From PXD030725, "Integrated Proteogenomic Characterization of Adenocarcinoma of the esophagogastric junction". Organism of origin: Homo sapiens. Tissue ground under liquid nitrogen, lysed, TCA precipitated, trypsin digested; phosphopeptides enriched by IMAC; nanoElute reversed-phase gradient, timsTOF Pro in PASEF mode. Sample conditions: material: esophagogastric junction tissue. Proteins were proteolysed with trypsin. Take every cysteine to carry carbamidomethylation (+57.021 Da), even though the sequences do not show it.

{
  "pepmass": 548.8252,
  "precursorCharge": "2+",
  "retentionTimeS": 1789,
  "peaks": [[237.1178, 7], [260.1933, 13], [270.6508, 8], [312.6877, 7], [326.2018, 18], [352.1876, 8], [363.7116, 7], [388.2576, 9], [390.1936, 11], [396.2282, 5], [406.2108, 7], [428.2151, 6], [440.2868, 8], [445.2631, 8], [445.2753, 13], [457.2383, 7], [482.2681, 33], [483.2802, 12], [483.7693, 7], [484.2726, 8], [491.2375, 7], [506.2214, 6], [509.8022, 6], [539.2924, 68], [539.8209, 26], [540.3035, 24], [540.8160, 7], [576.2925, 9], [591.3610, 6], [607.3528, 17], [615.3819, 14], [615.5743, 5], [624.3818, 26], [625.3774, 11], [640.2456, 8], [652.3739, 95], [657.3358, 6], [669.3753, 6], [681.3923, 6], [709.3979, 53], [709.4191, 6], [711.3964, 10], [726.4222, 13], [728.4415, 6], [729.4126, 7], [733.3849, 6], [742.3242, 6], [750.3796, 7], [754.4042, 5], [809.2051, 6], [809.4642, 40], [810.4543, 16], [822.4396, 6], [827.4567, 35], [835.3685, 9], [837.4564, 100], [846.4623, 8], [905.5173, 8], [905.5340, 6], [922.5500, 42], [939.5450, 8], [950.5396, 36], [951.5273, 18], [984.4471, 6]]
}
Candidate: RLPDGIGQLK
Estimated confidence: near certain, 99%
Also possible: nothing close
Elemental formula: C48H85N15O14
Mass error: -3.8 ppm
Backbone bonds with an ion: 7 of 9
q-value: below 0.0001
Protein's organism: Homo sapiens
Precursor neutral mass: 1095.636 Da
Residues whose order the peaks leave open: R1-L2, P3-D4
Fragment ions: {"y2": 260.1933, "y3": 388.2576, "y4": 445.2753, "b4": 482.2681, "b5": 539.2924, "p-H2O++": 539.8209, "y6": 615.3819, "a6": 624.3818, "b6": 652.3739, "b7": 709.3979, "a8": 809.4642, "y8": 827.4567, "b8": 837.4564, "a9": 922.5500, "b9": 950.5396}